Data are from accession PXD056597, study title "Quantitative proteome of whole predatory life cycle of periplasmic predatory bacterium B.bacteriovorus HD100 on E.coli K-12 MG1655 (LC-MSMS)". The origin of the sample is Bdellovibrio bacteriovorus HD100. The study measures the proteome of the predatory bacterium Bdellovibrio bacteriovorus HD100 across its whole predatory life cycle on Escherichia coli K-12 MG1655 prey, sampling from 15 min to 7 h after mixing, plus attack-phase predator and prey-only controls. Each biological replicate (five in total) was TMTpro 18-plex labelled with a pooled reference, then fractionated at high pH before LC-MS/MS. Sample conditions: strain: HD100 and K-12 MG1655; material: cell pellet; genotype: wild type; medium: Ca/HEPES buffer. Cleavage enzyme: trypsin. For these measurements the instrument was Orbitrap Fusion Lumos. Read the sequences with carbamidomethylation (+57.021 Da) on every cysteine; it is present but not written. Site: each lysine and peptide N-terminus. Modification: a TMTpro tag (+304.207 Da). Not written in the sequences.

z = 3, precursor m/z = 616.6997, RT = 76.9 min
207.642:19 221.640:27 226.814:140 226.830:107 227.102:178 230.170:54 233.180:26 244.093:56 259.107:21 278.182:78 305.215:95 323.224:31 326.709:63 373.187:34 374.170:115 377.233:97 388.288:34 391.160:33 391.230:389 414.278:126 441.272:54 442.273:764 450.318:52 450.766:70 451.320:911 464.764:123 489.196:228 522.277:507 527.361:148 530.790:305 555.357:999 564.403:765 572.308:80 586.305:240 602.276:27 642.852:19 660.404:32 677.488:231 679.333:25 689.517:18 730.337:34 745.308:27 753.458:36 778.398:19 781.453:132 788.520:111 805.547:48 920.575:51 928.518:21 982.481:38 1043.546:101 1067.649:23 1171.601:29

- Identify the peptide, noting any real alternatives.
  #1 HLPEFDQLIK, 0.99

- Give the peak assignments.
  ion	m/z
b(1)++	221.640
int. PE	227.102
int. DQ	244.093
b(2)++	278.182
tag ion	305.215
b(3)++	326.709
int. PEF	374.170
int. FDQ	391.160
b(4)++	391.230
a(1)	414.278
b(1)	442.273
y(1)	451.320
b(5)++	464.764
int. PEFD	489.196
b(6)++	522.277
a(2)	527.361
b(2)	555.357
y(2)	564.403
b(7)++	586.305
b(8)++	642.852
y(3)	677.488
int. PEFDQL	730.337
a(4)	753.458
b(4)	781.453
y(4)-NH3	788.520
y(4)	805.547
y(5)	920.575
b(5)	928.518
b(6)	1043.546
y(6)	1067.649
b(7)	1171.601

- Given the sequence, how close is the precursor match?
  Calc. m/z 616.7007, error -1.6 ppm.

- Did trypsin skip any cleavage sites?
  None.

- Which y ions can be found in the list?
  y1, y2, y3, y4, y5 and y6.